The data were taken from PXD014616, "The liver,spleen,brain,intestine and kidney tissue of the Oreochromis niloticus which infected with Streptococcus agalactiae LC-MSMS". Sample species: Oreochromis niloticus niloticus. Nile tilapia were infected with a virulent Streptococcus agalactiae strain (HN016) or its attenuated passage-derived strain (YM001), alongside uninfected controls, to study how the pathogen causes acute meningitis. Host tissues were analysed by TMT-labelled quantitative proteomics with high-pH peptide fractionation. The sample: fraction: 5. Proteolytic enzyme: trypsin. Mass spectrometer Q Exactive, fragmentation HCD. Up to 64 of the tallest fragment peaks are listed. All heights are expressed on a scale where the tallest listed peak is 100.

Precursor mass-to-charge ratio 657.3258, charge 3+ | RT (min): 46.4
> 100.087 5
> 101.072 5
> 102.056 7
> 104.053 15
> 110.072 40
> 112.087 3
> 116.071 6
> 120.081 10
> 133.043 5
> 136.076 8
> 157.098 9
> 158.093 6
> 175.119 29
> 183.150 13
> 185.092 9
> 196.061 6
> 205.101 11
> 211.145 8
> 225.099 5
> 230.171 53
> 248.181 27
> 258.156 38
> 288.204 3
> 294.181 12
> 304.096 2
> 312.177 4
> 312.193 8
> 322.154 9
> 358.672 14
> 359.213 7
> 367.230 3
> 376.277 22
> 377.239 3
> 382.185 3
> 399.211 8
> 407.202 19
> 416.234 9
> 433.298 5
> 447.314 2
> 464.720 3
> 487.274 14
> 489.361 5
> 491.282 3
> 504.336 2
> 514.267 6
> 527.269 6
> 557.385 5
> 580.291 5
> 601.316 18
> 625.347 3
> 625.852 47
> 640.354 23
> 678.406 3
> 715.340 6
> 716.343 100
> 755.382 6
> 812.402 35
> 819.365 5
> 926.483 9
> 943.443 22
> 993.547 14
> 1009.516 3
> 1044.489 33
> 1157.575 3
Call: (tmt)-EGANDPLTMGDLQSHR
Match probability: 99%
Modifications: a TMT 6/10/11-plex tag on the N-terminus
Formula: C78[13C]4H133N24[15N]O29S
Precursor error: +1.5 ppm
Cleavages seen: 15 of 15
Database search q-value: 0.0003
From protein: inositol-phosphate phosphatase (bpnt2, I3KIL3)
Position in protein: 92-107
Neutral mass: 1968.956 Da
Assigned peaks:
101.07 → immonium Q
102.06 → immonium E
104.05 → immonium M
110.07 → immonium H
112.09 → immonium R-NH3
158.09 → y1-NH3
175.12 → y1
183.15 → internal PL-CO
211.15 → internal PL
225.10 → internal SH
230.17 → cleaved tag
294.18 → internal PLT-H2O
304.10 → internal MGD
312.18 → y2
312.19 → internal PLT
359.21 → b1
382.19 → y3-NH3
399.21 → y3
416.23 → b2
487.27 → b3
527.27 → y4
601.32 → b4
640.35 → y5
716.34 → b5
755.38 → y6
812.40 → y7
926.48 → b7
943.44 → y8
1009.52 → b8-H2O
1044.49 → y9
1157.58 → y10